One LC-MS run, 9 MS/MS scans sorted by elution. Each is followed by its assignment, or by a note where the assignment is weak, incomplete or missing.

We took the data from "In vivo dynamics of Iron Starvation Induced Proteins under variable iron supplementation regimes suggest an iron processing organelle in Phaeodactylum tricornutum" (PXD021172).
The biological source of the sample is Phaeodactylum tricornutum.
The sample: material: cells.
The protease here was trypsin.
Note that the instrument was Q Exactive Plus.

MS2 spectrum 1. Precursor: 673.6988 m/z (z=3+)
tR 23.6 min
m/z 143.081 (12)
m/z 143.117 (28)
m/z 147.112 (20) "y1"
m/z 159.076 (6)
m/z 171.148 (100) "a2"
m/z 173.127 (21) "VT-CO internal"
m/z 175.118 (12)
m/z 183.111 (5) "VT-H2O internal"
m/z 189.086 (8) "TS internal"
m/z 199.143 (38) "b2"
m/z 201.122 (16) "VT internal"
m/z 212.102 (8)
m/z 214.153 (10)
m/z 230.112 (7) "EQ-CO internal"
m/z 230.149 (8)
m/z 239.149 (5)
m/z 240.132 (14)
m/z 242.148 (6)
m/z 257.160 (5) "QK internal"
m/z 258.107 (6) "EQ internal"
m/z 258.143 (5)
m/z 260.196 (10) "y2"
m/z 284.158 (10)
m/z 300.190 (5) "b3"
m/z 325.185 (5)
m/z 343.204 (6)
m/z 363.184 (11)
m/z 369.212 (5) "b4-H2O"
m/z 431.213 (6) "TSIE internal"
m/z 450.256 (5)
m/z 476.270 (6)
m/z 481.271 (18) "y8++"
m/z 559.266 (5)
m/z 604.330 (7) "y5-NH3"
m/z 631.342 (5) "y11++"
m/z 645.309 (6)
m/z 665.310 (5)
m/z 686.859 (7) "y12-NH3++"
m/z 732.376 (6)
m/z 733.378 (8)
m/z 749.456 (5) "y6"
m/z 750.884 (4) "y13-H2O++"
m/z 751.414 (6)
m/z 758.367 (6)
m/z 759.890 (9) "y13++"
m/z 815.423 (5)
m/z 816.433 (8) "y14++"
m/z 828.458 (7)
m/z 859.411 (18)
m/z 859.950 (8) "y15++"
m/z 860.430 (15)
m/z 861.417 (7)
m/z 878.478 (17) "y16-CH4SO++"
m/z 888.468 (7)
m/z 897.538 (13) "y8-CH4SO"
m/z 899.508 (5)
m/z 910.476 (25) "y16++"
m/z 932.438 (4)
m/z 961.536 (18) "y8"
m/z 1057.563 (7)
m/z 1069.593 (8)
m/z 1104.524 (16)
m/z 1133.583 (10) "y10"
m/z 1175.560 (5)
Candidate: VVTSIEQKGDPDKM[Oxidation]TIIK selected as M+1 (prob. 0.99)
Share of listed intensity explained: 57%
Cleavages seen: 10 of 17
Organism: Phaeodactylum tricornutum
Residues the ladder does not order: E6-Q7, G9-D10, P11-D12, K13-I16

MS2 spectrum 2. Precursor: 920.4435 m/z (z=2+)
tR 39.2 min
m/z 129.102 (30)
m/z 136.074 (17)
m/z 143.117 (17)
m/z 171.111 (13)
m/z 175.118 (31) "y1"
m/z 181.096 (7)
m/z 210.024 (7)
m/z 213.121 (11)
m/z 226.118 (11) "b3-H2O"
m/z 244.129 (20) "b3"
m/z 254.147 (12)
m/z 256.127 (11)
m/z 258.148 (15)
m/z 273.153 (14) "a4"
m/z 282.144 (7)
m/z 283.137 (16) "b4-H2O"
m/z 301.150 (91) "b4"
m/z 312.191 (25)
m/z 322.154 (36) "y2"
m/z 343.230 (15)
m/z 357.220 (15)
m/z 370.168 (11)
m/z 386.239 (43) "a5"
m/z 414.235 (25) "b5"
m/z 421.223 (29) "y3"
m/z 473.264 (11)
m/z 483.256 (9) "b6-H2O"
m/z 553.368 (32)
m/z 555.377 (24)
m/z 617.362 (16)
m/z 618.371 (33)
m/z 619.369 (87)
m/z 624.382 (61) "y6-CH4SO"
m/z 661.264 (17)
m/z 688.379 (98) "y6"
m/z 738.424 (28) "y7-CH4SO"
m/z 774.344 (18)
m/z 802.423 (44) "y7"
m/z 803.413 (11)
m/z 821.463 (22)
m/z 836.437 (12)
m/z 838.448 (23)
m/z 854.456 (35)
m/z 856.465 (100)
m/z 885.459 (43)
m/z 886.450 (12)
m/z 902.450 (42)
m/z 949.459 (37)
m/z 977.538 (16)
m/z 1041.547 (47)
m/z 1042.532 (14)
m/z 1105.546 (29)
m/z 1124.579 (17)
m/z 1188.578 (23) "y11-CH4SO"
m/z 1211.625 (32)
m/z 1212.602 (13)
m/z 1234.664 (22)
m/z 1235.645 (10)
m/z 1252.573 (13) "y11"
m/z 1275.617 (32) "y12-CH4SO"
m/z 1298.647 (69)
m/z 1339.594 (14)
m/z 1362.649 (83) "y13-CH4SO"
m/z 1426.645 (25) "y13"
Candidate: SGVGISSMGVM[Dioxidation]NPGLVM[Oxidation]R (prob. 0.45) / SGVGISSM[Dioxidation]GVMNPGLVM[Oxidation]R (prob. 0.40)
Organism: Phaeodactylum tricornutum

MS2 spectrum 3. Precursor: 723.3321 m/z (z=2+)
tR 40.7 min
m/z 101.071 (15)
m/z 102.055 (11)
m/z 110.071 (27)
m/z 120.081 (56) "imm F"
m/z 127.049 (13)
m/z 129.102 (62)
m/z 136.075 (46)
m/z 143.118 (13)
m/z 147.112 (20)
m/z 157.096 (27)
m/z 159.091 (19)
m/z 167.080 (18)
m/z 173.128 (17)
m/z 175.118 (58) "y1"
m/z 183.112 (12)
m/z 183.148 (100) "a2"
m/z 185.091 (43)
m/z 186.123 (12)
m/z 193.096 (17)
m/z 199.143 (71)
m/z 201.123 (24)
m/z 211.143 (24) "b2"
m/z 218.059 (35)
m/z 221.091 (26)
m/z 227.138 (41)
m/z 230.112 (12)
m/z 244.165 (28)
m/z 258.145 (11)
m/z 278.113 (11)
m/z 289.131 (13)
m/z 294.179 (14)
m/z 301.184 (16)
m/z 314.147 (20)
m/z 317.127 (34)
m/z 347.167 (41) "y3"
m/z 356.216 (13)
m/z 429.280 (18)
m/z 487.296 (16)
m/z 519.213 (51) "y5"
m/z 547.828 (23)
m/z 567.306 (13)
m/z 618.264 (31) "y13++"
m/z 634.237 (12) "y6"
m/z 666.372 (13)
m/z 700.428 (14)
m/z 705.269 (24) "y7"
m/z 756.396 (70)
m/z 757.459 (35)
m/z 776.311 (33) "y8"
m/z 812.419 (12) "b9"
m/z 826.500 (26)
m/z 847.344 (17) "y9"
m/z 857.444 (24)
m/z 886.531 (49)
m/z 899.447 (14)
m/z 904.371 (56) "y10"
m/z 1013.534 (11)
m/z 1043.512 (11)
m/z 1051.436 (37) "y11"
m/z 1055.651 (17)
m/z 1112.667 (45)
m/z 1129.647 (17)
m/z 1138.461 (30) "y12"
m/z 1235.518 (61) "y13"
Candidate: PIPSFGAAADGDGDR (prob. 0.90)
Share of listed intensity explained: 36%
Cleavages seen: 11 of 14
Organism: Phaeodactylum tricornutum
Residues the ladder does not order: P1-I2, G11-D12, G13-D14

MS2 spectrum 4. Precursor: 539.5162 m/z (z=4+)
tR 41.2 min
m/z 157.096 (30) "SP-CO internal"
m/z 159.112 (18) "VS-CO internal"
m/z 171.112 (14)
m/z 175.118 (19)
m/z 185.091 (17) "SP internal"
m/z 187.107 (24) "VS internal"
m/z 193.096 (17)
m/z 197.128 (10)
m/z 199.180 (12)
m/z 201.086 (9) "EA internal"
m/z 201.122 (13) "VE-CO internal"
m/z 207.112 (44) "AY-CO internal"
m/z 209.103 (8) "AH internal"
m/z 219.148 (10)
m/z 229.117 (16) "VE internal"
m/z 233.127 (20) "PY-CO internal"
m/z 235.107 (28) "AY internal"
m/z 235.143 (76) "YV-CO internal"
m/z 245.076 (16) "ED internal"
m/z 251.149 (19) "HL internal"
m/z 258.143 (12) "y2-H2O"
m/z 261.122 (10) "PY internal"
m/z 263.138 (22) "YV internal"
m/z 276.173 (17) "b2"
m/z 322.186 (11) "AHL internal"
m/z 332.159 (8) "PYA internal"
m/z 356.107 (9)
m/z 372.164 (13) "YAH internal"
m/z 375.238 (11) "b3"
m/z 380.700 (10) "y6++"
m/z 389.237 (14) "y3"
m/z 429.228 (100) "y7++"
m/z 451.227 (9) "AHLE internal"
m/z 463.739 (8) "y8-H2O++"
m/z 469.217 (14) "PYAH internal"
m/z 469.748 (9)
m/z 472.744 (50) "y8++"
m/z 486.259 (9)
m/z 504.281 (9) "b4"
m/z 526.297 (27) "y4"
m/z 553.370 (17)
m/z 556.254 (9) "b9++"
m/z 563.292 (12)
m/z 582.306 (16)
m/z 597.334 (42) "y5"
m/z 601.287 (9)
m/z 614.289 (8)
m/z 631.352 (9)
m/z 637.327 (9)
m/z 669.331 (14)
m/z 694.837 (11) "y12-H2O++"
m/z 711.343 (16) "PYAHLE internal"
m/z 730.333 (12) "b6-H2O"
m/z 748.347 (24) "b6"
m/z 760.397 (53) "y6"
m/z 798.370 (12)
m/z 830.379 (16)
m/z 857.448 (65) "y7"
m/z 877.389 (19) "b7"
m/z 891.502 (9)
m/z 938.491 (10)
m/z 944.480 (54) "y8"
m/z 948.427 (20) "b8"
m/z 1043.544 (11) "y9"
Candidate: FKVEEDEAYVSPYAHLEK selected as M+1 (prob. 0.99)
Share of listed intensity explained: 80%
Cleavages seen: 13 of 17
Organism: Phaeodactylum tricornutum
Residues the ladder does not order: F1-K2, E5-D6, L16-K18

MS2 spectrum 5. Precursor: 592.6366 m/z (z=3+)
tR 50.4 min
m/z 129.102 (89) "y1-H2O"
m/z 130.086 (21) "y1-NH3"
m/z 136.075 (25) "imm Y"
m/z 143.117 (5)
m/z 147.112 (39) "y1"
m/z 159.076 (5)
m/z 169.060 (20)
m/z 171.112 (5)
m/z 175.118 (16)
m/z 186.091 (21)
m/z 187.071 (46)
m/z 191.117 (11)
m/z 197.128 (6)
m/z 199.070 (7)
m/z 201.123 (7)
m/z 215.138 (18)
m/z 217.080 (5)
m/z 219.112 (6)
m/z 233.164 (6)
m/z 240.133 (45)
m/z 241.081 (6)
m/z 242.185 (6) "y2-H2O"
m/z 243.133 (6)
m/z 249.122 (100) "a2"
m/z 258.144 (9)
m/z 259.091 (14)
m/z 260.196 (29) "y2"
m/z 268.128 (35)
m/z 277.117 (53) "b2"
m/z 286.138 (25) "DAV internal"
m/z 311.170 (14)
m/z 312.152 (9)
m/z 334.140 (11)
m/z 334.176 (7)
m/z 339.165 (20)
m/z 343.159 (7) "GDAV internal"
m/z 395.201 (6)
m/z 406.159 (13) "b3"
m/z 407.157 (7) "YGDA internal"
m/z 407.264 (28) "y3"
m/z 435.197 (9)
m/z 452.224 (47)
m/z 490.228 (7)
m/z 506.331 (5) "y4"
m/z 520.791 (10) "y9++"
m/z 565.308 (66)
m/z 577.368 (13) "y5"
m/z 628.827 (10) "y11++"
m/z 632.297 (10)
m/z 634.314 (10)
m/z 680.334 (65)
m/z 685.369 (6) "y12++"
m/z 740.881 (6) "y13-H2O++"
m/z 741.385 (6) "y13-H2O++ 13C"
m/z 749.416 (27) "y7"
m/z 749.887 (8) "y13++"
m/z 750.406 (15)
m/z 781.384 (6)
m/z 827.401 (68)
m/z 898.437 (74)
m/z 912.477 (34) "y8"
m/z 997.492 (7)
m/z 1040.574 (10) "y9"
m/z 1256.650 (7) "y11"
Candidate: FEELSEKYGDAVFLK selected as M+1 (prob. 0.99)
Share of listed intensity explained: 44%
Cleavages seen: 11 of 14
Organism: Phaeodactylum tricornutum
Residues the ladder does not order: F1-E2, S5-E6, G9-D10

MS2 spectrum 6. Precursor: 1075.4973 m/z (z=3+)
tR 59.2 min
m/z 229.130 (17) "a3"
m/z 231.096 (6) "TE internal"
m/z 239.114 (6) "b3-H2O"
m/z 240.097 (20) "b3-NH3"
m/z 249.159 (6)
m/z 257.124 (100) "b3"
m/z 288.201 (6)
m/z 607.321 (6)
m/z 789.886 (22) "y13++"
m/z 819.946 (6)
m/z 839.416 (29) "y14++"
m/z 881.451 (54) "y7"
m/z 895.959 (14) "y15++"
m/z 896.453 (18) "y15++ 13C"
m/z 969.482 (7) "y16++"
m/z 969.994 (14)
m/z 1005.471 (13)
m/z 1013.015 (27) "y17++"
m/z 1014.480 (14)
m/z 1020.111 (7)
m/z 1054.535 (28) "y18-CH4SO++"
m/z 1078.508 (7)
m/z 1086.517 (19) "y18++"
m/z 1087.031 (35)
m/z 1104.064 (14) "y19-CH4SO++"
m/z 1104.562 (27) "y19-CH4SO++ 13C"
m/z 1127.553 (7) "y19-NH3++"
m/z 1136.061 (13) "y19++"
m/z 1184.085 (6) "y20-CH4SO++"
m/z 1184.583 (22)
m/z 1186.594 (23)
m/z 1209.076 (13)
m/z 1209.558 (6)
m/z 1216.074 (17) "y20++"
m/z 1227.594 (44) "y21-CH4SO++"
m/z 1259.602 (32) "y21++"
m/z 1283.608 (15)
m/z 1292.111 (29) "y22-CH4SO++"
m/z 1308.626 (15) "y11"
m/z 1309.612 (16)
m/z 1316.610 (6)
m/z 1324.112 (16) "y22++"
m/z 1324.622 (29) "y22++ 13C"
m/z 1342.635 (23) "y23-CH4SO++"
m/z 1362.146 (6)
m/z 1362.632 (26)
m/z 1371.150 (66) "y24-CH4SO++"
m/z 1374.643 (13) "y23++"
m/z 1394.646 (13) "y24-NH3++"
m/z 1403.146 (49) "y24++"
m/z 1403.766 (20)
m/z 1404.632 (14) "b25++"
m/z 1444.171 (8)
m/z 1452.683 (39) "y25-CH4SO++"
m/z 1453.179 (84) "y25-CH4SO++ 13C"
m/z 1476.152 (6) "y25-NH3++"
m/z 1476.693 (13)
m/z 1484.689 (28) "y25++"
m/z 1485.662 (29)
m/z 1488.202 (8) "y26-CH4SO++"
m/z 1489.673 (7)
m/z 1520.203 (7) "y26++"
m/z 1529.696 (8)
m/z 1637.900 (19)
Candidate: NAAYGTESC[Carbamidomethyl]VM[Oxidation]SFIVNRPSNEPGFYLER (prob. 0.99)
Share of listed intensity explained: 73%
Cleavages seen: 17 of 27
Organism: Phaeodactylum tricornutum
Residues the ladder does not order: N1-A2, N16-R17, P18-E21, P22-Y25, L26-R28

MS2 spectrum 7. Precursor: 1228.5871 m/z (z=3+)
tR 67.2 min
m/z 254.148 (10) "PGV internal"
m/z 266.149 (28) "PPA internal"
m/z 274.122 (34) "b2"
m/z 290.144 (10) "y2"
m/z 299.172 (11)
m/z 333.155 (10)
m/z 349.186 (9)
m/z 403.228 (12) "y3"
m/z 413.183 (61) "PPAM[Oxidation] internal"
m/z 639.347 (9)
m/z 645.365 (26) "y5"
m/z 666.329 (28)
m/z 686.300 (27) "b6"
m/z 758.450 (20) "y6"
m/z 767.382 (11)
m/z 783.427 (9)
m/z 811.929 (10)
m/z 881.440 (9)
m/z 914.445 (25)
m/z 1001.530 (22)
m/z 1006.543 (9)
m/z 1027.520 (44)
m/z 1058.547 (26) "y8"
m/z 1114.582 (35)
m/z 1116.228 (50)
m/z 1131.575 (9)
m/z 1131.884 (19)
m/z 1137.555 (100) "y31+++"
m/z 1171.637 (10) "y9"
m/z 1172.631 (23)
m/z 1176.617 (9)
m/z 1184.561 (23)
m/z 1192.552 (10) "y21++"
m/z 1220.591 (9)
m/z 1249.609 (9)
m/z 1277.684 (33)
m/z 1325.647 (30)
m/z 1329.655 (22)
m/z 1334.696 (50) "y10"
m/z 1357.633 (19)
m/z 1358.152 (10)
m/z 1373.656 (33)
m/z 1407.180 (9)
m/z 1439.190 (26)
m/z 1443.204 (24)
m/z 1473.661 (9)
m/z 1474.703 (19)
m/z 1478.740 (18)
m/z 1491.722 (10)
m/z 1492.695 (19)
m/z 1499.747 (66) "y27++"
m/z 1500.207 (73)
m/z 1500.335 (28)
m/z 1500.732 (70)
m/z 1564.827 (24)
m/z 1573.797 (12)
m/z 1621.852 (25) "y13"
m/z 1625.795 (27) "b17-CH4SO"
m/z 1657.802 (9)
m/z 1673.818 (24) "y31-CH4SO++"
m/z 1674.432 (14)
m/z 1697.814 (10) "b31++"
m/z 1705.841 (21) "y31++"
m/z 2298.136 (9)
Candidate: C[Carbamidomethyl]LPPAM[Oxidation]PGVTFLSGGTSEEDSSIYLNE[Carbamidomethyl]INKIDR (prob. 0.20) / C[Carbamidomethyl]LPPAM[Oxidation]PGVTFLSGGTSEED[Carbamidomethyl]SSIYLNEINKIDR (prob. 0.05) / C[Carbamidomethyl]LPPAM[Oxidation]PGVTFLSGGTSEE[Carbamidomethyl]DSSIYLNEINKIDR (prob. 0.05) / C[Carbamidomethyl]LPPAM[Oxidation]PGVTFLSGGTSE[Carbamidomethyl]EDSSIYLNEINKIDR (prob. 0.05) / another sequence or form (prob. 0.65)

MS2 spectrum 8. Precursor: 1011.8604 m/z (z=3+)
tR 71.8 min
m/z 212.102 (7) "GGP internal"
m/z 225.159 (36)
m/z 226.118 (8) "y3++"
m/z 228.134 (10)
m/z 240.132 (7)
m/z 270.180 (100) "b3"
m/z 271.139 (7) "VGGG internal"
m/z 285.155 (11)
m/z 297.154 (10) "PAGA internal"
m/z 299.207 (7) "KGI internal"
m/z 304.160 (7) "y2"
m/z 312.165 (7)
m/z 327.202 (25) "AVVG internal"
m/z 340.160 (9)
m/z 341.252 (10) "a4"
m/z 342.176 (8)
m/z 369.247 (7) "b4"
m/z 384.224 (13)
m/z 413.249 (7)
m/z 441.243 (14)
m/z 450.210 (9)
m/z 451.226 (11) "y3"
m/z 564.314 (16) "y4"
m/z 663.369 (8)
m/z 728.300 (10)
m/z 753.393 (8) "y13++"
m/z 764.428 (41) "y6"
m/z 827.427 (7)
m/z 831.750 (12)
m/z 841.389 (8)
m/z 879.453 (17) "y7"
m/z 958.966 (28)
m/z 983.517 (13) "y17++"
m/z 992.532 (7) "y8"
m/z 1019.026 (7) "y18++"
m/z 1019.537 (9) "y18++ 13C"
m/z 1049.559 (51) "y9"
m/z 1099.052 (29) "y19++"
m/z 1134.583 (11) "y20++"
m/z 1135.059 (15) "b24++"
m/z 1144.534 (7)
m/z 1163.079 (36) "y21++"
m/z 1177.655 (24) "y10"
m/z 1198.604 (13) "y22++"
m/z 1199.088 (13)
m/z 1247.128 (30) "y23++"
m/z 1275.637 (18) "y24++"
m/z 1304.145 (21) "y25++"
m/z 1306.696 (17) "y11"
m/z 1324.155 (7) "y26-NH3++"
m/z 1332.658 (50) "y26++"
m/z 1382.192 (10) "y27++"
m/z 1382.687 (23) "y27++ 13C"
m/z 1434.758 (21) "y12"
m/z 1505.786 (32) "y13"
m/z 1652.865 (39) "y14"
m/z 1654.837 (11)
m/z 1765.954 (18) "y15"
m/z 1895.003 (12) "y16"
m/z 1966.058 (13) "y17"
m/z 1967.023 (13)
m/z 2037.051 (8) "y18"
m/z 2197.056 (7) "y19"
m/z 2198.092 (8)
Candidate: VAVVGGGPAGAC[Carbamidomethyl]AAEIFAQEKGIDTVLFER selected as M+1 (prob. 0.99)
Share of listed intensity explained: 76%
Cleavages seen: 25 of 29
Organism: Phaeodactylum tricornutum
Residues the ladder does not order: V1-V3, T25-V26, E29-R30

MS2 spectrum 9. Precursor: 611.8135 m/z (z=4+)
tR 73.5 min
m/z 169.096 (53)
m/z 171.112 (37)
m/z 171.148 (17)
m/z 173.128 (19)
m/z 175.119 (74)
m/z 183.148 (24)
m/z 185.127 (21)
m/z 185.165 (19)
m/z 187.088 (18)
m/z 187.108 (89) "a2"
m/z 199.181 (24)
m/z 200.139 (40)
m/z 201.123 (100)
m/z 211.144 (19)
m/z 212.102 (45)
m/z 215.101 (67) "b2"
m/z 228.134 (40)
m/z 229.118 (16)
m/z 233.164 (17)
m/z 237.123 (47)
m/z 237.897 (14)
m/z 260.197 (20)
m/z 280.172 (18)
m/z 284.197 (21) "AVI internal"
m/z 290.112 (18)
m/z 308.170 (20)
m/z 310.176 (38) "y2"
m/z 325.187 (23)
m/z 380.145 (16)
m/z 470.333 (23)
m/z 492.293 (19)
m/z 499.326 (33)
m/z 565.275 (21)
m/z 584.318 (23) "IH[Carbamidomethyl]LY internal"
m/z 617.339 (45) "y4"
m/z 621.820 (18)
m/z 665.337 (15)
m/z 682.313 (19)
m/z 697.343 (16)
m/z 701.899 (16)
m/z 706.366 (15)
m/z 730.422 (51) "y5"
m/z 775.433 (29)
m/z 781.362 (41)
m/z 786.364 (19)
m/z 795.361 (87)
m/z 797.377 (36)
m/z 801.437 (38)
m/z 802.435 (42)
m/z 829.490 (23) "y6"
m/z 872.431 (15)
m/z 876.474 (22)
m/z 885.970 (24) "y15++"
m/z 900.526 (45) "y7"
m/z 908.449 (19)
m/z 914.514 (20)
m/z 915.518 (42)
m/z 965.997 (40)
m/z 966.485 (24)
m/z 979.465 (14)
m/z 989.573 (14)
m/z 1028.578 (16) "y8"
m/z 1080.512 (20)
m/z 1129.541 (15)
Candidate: VDLWC[Carbamidomethyl]AGEKEVEQAVIH[Carbamidomethyl]LYK (prob. 0.70) / another sequence or form (prob. 0.30)